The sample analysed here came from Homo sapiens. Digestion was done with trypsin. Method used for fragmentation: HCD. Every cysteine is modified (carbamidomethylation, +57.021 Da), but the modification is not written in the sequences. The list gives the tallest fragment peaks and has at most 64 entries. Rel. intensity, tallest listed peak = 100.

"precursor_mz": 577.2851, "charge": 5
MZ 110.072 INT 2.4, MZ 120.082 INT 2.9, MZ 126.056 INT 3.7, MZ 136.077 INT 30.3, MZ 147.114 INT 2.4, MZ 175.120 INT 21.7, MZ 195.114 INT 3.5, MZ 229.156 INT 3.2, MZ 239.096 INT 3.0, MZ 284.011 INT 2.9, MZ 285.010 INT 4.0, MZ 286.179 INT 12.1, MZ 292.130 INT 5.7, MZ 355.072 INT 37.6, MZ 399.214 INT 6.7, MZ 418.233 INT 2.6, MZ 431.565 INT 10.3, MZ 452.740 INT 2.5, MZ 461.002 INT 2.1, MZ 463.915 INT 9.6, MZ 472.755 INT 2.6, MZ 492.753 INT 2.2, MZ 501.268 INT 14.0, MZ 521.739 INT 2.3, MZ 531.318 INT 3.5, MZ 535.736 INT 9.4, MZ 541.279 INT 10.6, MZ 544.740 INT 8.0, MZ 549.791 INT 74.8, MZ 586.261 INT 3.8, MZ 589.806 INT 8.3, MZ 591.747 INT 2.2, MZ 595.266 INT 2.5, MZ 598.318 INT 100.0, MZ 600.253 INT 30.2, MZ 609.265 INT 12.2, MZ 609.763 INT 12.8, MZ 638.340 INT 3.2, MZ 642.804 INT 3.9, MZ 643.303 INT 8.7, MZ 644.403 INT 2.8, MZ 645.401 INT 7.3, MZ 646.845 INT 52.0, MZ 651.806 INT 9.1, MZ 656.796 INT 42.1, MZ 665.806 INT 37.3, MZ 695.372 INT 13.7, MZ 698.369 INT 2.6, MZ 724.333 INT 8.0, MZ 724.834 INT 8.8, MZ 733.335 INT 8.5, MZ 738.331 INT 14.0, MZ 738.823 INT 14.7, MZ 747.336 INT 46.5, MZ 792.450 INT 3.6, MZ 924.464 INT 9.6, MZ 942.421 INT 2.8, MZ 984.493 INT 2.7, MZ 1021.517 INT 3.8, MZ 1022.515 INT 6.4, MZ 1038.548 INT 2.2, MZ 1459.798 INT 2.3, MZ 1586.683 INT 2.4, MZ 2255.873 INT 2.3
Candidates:
#1 ESGFQHHHQELYPPPPPRPSYPER, fairly high
Mods: none
Formula: C131H184N38O37
Precursor mass error: +7.2 ppm
Bond coverage: 10 of 23
Taxon: Homo sapiens
Precursor neutral mass: 2881.389 Da
Assigned peaks:
110.072	H immonium
120.082	F immonium
136.077	Y immonium
175.120	y1
195.114	internal PP
292.130	internal SGF
399.214	y10^3+
431.565	y11^3+
452.740	y7^2+
463.915	y12^3+
492.753	y8-NH3^2+
501.268	y8^2+
535.736	b9-H2O^2+
541.279	y9-NH3^2+
544.740	b9^2+
549.791	y9^2+
589.806	y10-NH3^2+
598.318	y10^2+
600.253	b10-H2O^2+
609.265	b10^2+
609.763	b10^2+ iso1
646.845	y11^2+
656.796	b11-H2O^2+
665.806	b11^2+
695.372	y12^2+
698.369	internal PPRPSY
738.331	b12-H2O^2+
738.823	b12-NH3^2+
747.336	b12^2+
984.493	y8-NH3
1021.517	y17-H2O^2+